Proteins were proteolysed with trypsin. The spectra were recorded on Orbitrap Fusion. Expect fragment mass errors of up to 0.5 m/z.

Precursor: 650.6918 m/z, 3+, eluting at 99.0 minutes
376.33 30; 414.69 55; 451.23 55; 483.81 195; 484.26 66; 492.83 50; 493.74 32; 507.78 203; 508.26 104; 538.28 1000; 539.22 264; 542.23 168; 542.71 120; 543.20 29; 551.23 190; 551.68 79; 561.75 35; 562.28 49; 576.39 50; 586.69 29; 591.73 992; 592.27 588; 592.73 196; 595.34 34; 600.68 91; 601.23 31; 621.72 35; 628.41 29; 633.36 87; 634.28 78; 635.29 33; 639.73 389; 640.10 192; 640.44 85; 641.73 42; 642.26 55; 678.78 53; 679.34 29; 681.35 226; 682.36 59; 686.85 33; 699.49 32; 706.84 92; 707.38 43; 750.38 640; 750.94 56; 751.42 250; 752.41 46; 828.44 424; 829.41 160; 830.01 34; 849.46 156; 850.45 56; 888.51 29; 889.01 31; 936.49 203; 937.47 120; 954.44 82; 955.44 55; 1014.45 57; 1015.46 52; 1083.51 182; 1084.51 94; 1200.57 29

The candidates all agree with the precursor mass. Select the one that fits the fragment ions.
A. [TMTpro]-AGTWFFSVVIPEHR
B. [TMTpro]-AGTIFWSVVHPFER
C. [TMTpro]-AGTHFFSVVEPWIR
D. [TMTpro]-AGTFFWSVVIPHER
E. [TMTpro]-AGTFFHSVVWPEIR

(D)
Matches (b and y ions) = 10 for A, 4 for B, 5 for C, 12 for D and 8 for E.

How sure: 99%
Fragment matches:
y4 538.28
y6 750.38
y7 849.46
y8 936.49
y9++ 561.75
b4 681.35
b5 828.44
b6 1014.45
b6++ 507.78
b7++ 551.23
b8 1200.57
b8++ 600.68
b10++ 706.84
b13++ 888.51
y5-H2O 633.36
b7-H2O 1083.51
b7-H2O++ 542.23
b8-H2O++ 591.73
y4 iso1 539.22
b4 iso1 682.36
b5 iso1 829.41
y7 iso1 850.45
y8 iso1 937.47
b7-H2O iso1 1084.51